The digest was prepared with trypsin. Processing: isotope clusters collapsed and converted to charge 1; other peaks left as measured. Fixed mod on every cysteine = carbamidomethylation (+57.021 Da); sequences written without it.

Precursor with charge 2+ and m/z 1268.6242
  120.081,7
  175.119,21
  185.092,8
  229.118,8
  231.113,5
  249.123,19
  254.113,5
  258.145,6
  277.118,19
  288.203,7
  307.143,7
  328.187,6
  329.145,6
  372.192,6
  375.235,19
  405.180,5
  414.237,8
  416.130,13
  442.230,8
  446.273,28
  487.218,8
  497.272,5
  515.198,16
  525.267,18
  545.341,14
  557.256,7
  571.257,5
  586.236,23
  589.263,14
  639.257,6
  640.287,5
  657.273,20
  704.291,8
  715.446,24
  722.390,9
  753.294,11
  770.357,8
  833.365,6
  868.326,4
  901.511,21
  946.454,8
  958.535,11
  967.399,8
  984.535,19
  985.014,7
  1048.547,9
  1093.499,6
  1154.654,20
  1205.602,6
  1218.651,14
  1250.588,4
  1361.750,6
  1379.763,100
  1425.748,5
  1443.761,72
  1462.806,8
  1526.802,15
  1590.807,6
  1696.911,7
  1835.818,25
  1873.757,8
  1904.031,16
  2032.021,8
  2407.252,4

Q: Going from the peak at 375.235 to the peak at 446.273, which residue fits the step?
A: Taking the difference yields 71.038, in agreement with alanine (A), residue mass 71.037.

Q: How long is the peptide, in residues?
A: 24 amino acid residues.

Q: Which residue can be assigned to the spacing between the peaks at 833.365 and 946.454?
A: Spacing 113.089 -> leucine or isoleucine (L/I), residue mass 113.084.

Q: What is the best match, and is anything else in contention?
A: EFIDPSSGLM(ox)PQGLM(ox)GEGLVASIR - 99%

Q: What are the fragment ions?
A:
y1	175.119
y2	288.203
y3	375.235
y4	446.273
y5	545.341
y7	715.446
y9	901.511
y10	1048.547
y12	1218.651
y14	1443.761
y14++	722.390
y15	1590.807
y20	2032.021
b2	277.118
b8	833.365
b9	946.454
y12-CH4SO	1154.654
y14-CH4SO	1379.763
y14-H2O	1425.748
y15-CH4SO	1526.802
y17-CH4SO	1696.911
b3-H2O	372.192
b4-H2O	487.218
a2	249.123
PS internal	185.092
ID internal	229.118
SGL internal	258.145
PSSG internal	329.145
SGLM(ox) internal	405.180
PSSGL internal	442.230
PSSGLM(ox) internal	589.263
imm. F	120.081